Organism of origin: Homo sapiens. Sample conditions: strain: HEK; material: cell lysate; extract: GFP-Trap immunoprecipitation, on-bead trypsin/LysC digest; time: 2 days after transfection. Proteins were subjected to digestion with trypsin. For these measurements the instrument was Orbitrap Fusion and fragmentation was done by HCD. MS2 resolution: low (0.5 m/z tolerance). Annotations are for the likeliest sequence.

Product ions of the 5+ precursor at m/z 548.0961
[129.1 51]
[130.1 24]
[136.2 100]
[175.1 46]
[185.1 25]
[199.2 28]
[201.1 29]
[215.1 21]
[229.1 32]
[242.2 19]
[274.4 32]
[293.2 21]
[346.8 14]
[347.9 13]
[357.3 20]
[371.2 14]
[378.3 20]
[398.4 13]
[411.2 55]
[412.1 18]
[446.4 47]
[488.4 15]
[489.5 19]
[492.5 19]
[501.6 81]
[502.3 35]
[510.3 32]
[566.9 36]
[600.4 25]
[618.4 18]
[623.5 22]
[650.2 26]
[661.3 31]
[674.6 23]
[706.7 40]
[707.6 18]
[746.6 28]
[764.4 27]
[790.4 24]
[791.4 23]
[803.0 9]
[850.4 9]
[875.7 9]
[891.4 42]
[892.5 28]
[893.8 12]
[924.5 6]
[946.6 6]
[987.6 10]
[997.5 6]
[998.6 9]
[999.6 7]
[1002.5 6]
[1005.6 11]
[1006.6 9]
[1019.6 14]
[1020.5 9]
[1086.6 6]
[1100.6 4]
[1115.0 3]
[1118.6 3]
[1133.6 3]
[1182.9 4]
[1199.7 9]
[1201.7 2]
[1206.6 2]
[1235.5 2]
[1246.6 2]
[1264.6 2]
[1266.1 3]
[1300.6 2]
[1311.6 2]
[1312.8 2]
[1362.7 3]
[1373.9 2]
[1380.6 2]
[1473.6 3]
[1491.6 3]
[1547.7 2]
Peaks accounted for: 175.1 [y1], 411.2 [y3], 661.3 [y5], 790.4 [y6], 891.4 [y7], 446.4 [y7^2], 1019.6 [y8], 510.3 [y8^2], 566.9 [y9^2], 623.5 [y10^2], 875.7 [y14^2], 997.5 [y16^2], 357.3 [b3], 1086.6 [b9], 1199.7 [b10], 600.4 [b10^2], 1362.7 [b11], 1491.6 [b12], 746.6 [b12^2], 803.0 [b13^2], 1002.5 [y8-NH3], 850.4 [b14-H2O^2], 136.2 [imm Y], 412.1 [y3+i], 892.5 [y7+i], 1020.5 [y8+i]
Candidates:
1. KEVMKQQDVIYELIQTELHHVR (prob. 99%)
Mods: none; Elemental formula: C121H198N34O36S; Calculated mass: 2735.4429 Da; Mass error: +0.5 ppm; Cleavages seen: 14 of 21; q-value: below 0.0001; Organism: Homo sapiens; Precursor neutral mass: 2735.444 Da; Order taken from the database: K1-V3, M4-Q6, Q7-D8, L18-H19, H20-V21